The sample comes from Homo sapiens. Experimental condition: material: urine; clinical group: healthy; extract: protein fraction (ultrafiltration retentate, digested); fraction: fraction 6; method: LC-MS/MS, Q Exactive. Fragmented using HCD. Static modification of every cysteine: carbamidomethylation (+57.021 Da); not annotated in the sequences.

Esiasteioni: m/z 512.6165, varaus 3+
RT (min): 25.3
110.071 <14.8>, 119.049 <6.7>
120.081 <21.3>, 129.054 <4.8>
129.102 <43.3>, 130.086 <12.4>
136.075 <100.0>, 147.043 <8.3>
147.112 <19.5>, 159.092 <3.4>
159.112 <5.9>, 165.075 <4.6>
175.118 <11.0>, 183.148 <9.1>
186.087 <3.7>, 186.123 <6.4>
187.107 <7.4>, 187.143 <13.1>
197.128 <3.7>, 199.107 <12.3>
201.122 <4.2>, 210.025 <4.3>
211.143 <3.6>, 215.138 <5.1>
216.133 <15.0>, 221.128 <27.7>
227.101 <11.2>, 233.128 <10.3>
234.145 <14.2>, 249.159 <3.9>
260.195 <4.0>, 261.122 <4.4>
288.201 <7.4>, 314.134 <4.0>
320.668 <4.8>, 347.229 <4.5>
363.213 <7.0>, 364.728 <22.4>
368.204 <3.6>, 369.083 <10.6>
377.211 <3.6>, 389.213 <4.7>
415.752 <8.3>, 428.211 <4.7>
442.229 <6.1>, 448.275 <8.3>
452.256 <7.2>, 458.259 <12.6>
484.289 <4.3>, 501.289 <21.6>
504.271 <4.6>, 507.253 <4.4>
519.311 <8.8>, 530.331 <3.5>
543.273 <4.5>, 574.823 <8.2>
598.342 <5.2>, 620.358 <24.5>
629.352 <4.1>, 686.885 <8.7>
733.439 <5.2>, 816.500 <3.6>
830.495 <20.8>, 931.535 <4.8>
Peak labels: 136.08: immonium Y; 129.10: y1-H2O; 620.36: y6; 830.50: y8; 147.11: y1; 216.13: y2-H2O; 234.15: y2; 187.14: internal LT-CO; 458.26: y13^3; 130.09: y1-NH3; 199.11: internal TP; 227.10: internal PE; 233.13: a2; 183.15: internal PL-CO; 519.31: y5; 686.89: y13^2; 415.75: y8^2; 448.28: y4; 442.23: internal PESK; 733.44: y7; 215.14: internal LT; 931.54: y9; 543.27: internal PESKT; 347.23: y3; 261.12: b2; 201.12: internal LS; 629.35: y12-H2O^2; 314.13: internal PES; 197.13: internal LT-H2O; 211.14: internal PL
Proposed peptide: YPESKTPLTATLSK - 0.99
Mods: none | Molecular formula: C69H114N16O23 | Calculated mass: 1534.8243 Da | Explained intensity: 60% | Protein match: Immunoglobulin heavy constant alpha 1 (IGHA1, P01876) | Location: 208-221 | Species: Homo sapiens | Measured neutral mass: 1534.828 Da | Residues whose order the peaks leave open: E3-K5